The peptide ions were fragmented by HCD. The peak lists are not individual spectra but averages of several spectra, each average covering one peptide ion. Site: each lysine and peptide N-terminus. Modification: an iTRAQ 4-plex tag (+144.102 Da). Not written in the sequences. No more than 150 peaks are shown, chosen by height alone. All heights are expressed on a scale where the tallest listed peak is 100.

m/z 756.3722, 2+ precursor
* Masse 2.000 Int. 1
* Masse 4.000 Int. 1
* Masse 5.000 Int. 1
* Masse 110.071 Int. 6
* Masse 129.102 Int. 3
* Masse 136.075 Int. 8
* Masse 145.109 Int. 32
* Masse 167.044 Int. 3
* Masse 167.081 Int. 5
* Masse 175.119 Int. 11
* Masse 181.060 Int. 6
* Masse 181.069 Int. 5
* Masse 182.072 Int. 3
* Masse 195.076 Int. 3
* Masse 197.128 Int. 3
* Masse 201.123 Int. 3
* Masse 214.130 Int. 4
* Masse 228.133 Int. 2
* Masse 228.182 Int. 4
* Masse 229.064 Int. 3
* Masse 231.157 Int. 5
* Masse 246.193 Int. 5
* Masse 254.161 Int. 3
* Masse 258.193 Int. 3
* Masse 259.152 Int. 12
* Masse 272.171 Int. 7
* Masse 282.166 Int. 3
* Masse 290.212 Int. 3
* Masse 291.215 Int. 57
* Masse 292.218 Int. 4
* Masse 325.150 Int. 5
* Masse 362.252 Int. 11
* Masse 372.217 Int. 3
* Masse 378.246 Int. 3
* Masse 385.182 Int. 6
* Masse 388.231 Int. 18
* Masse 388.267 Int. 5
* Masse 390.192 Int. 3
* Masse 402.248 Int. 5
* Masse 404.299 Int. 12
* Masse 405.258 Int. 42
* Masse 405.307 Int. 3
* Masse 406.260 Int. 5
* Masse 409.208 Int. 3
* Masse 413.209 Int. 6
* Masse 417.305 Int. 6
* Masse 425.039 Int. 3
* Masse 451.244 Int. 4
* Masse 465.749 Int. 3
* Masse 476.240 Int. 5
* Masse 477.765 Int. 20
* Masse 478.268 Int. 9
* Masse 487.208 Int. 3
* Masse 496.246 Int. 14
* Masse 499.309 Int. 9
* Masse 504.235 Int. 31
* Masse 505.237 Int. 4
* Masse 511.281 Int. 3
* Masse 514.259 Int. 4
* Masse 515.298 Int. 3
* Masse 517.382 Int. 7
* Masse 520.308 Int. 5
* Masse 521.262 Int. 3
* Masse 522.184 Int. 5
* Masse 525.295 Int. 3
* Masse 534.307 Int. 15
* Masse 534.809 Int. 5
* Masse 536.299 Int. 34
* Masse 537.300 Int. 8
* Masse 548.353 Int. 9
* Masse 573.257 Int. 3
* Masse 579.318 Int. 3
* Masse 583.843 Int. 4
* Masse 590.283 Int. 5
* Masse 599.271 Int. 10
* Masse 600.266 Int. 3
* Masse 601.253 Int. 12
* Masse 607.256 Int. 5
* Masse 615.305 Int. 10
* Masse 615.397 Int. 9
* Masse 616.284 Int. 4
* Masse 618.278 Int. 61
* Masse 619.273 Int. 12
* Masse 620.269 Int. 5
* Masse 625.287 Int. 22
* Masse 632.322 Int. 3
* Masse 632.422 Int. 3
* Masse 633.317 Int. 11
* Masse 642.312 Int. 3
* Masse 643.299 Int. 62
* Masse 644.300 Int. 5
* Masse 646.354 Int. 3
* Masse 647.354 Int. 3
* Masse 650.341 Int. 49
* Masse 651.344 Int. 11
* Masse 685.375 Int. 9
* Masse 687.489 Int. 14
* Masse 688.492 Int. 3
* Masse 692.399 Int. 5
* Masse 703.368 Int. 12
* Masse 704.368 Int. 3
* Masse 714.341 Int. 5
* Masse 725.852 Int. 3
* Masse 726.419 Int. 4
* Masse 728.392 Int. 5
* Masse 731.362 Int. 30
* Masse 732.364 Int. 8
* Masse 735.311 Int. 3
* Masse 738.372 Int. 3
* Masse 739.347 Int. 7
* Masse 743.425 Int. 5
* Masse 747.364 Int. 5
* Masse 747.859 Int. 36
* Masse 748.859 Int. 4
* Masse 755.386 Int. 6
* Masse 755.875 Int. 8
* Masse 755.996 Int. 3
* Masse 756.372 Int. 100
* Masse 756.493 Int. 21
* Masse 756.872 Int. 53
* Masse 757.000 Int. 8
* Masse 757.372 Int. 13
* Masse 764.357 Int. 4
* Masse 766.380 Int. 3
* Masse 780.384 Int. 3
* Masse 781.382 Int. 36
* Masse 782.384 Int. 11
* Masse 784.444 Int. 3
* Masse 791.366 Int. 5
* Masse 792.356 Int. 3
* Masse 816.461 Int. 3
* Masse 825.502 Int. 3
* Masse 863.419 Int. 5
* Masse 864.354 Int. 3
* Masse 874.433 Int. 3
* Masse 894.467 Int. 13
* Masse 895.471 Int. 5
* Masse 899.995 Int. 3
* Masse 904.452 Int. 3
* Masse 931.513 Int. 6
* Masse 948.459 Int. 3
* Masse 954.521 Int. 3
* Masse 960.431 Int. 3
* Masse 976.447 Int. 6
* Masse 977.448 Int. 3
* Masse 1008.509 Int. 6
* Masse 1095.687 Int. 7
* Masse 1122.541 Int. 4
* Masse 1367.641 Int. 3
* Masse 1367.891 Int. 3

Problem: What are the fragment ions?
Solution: tag ion = 145.109 | internal NL = 228.133 | a1+ = 231.157 | b1+ = 259.152 | y1+ = 291.215 | y1+ isotope = 292.218 | y2-NH3+ = 388.231 | b2+ = 390.192 | y2+ = 405.258 | y2+ isotope = 406.260 | a3+ = 476.240 | b3-NH3+ = 487.208 | y7-NH3++ = 496.246 | b3+ = 504.235 | b3+ isotope = 505.237 | y3+ = 536.299 | y3+ isotope = 537.300 | a4+ = 590.283 | b4-H2O+ = 600.266 | b4-NH3+ = 601.253 | b4+ = 618.278 | b4+ isotope = 619.273 | b4+ 2nd isotope = 620.269 | y4-H2O+ = 632.322 | y4-NH3+ = 633.317 | y4+ = 650.341 | y4+ isotope = 651.344 | a5+ = 703.368 | a5+ isotope = 704.368 | b5-NH3+ = 714.341 | b5+ = 731.362 | b5+ isotope = 732.364 | precursor-H2O++ = 747.364 | precursor-NH3++ = 747.859 | precursor++ = 756.372 | precursor++ isotope = 756.872 | precursor++ 2nd isotope = 757.372 | y5-NH3+ = 764.357 | y5+ = 781.382 | y5+ isotope = 782.384 | y6+ = 894.467 | y6+ isotope = 895.471 | a7+ = 948.459 | b7+ = 976.447 | b7+ isotope = 977.448 | y7+ = 1008.509 | y8+ = 1122.541

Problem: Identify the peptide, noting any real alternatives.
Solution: NMNNLMNMNK
Conf.: 0.99

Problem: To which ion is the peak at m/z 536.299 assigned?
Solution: mz=536.299; ion=y3+; description=the last 3 residues (MNK), charge 1+

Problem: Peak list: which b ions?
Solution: b1, b2, b3, b4, b5 and b7.

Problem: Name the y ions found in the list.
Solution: y1, y2, y3, y4, y5, y6, y7 and y8.